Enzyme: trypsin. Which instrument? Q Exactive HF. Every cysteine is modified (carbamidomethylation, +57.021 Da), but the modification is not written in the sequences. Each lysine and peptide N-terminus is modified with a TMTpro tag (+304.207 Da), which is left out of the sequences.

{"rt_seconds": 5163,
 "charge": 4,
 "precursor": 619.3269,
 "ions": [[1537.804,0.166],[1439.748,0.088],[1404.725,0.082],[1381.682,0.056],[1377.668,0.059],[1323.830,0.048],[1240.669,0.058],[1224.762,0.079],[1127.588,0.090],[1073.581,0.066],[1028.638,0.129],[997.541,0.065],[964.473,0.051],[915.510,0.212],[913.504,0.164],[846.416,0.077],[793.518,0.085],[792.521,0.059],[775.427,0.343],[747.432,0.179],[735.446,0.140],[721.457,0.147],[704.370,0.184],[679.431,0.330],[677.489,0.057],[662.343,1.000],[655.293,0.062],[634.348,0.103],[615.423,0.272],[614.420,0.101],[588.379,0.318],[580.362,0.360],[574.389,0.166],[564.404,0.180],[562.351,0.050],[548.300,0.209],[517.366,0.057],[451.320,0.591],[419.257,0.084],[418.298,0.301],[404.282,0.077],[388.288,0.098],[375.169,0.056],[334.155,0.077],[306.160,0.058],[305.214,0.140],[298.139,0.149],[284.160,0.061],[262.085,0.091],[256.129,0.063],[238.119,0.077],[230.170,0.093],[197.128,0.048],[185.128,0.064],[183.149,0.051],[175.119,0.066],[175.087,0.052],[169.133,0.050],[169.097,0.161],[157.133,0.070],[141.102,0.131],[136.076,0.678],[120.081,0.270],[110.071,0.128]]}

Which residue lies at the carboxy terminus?
That is lysine (K).

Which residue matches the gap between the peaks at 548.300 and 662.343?
The two peaks differ by 114.043; this matches asparagine (N), residue mass 114.043.

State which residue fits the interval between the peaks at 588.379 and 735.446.
A difference of 147.067 is observed; it matches phenylalanine (F), residue mass 147.068.

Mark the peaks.
y1 451.32; y2 588.38; y3 735.45; y5 997.54; y9 1439.75; b2 419.26; b3 548.30; b4 662.34; b5 775.43; a4 634.35; a5 747.43; int. PA-CO 141.10; int. PA 169.10; int. PAE 298.14; int. PAELED 655.29; immonium H 110.07; immonium F 120.08; immonium Y 136.08; cleaved tag 305.21

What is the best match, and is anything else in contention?
  GGENIYPAELEDFFHK 99%

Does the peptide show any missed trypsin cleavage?
Zero missed sites.

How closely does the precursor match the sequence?
The calculated m/z equals 619.3266; accordingly, the error equals +0.4 ppm.